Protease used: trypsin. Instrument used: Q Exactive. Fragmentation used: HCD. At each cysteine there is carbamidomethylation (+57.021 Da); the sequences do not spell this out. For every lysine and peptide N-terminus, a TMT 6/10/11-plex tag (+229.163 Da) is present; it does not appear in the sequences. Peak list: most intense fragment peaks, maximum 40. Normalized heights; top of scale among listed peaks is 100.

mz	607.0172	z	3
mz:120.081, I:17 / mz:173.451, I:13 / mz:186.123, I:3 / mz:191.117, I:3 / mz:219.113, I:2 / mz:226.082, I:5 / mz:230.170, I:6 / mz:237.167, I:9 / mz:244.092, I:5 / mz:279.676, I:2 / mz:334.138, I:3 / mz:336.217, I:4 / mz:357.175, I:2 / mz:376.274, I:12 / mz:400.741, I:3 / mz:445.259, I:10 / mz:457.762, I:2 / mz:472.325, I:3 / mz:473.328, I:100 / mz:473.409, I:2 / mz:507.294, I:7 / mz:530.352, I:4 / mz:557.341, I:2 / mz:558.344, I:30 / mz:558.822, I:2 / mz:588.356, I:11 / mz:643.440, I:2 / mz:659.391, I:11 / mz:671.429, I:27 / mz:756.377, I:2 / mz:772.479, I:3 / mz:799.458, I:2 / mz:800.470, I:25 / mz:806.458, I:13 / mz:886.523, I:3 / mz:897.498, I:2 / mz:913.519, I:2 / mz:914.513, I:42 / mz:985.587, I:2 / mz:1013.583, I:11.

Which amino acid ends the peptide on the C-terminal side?
Lysine, K.

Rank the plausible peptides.
SQLLENVFADPK 99%

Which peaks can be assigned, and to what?
- 473.33: y(2)
- 914.51: b(6)
- 558.34: b(3)
- 671.43: b(4)
- 800.47: b(5)
- 120.08: immonium F
- 806.46: y(5)
- 376.27: y(1)
- 588.36: y(3)
- 659.39: y(4)
- 1013.58: b(7)
- 445.26: b(2)
- 237.17: y(2)++
- 230.17: tag ion
- 244.09: internal-EN
- 226.08: internal-EN-H2O
- 530.35: a(3)
- 334.14: internal-FAD
- 191.12: internal-FA-CO
- 886.52: a(6)
- 772.48: a(5)
- 219.11: internal-FA
- 985.59: a(7)
- 357.18: internal-LEN

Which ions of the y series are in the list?
y1, y2, y3, y4 and y5.

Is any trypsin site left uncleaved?
None present.

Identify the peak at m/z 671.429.
mz=671.429; ion=b(4); description=the first 4 residues (SQLL), charge 1+